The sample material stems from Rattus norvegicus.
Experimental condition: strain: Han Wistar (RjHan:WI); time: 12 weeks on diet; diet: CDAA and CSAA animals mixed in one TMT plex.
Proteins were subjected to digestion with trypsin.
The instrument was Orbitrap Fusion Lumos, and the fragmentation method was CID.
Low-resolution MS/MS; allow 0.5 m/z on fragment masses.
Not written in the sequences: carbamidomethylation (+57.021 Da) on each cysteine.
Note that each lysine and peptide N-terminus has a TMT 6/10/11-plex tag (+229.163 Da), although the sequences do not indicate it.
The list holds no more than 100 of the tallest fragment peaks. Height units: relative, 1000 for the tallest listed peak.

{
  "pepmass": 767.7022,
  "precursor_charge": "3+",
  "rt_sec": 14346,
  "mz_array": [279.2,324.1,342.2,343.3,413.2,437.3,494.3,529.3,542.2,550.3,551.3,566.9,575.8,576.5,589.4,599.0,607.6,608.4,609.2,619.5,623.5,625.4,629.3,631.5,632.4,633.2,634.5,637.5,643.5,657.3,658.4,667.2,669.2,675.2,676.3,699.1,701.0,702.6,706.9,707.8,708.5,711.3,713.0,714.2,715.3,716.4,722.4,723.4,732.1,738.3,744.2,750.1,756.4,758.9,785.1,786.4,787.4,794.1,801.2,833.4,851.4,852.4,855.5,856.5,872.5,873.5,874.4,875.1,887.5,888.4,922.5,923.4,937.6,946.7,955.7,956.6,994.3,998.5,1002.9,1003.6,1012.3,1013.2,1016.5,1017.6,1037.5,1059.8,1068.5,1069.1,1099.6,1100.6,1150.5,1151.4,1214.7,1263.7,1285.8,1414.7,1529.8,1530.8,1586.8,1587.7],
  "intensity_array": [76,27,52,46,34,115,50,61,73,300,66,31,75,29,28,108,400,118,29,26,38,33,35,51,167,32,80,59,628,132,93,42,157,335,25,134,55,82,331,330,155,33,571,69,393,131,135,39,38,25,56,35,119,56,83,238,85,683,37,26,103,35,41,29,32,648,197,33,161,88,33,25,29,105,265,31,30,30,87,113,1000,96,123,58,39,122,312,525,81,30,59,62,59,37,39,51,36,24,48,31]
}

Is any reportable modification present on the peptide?
None.

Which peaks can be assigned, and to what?
279.2 y2; 437.3 b6 2+; 529.3 b3; 550.3 b8 2+; 599.0 b9-H2O 2+; 607.6 b9 2+; 634.5 b10-H2O 2+; 643.5 b10 2+; 699.1 b11-H2O 2+; 715.3 y6; 716.4 y6 isotope; 756.4 b12-H2O 2+; 785.1 b13-H2O 2+; 786.4 b5; 787.4 b5 isotope; 794.1 b13 2+; 833.4 b14-H2O 2+; 855.5 b6-H2O; 873.5 b6; 874.4 b6 isotope; 887.5 y8; 888.4 y8 isotope; 946.7 b16-H2O 2+; 955.7 b16 2+; 998.5 y9-H2O; 1002.9 b17-H2O 2+; 1012.3 b17 2+; 1016.5 y9; 1017.6 y9 isotope; 1068.5 b18 2+; 1099.6 b8; 1100.6 b8 isotope; 1214.7 b9; 1285.8 b10; 1414.7 b11; 1529.8 b12; 1530.8 b12 isotope; 1586.8 b13; 1587.7 b13 isotope

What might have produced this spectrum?
IGEEQSPEDAEDGPPELLF - almost certain, 99%

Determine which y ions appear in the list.
y2, y6, y8 and y9.

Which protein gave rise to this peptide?
RCG64324 (Rbbp4, A6J5N5), residues 361 to 379 (shared; other genes: 1).

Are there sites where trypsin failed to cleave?
No, none.